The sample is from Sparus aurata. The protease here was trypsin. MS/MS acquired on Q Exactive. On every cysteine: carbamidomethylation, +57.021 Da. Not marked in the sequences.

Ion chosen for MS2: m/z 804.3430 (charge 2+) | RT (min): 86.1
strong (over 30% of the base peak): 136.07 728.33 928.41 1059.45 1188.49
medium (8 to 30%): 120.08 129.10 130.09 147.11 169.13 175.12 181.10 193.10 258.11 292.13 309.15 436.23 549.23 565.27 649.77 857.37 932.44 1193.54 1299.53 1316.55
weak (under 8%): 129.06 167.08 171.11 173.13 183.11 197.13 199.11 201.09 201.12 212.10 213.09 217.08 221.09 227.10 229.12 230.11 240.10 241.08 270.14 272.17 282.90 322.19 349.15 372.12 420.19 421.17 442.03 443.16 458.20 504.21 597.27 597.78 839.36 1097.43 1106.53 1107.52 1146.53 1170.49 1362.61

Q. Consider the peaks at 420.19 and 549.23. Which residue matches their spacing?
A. gap=129.04; residue=glutamate (E); residue mass=129.04

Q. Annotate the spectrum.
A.
  175.12 y1
  322.19 y2
  436.23 y3
  565.27 y4
  728.33 y5
  857.37 y6
  928.41 y7
  1059.45 y8
  1188.49 y9
  1316.55 y10
  129.06 b2
  292.13 b3
  420.19 b4
  549.23 b5
  839.36 y6-H2O
  1170.49 y9-H2O
  1299.53 y10-NH3
  649.77 y10-H2O^2
  193.10 internal GY-CO
  201.09 internal AE
  221.09 internal GY
  230.11 internal QE-CO
  240.10 internal QE-H2O
  258.11 internal QE
  349.15 internal GYQ
  421.17 internal YQE
  120.08 Imm-F
  136.07 Imm-Y

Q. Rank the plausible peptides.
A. AGYQEMAEYENFR
P(correct): 99%

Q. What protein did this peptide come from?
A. Protein transport protein SEC23 (sec23a, A0A671YHF0), residues 669 to 681.

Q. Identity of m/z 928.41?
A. The ion at m/z 928.41 is y7, corresponding to the last 7 residues (AEYENFR), charge 1+.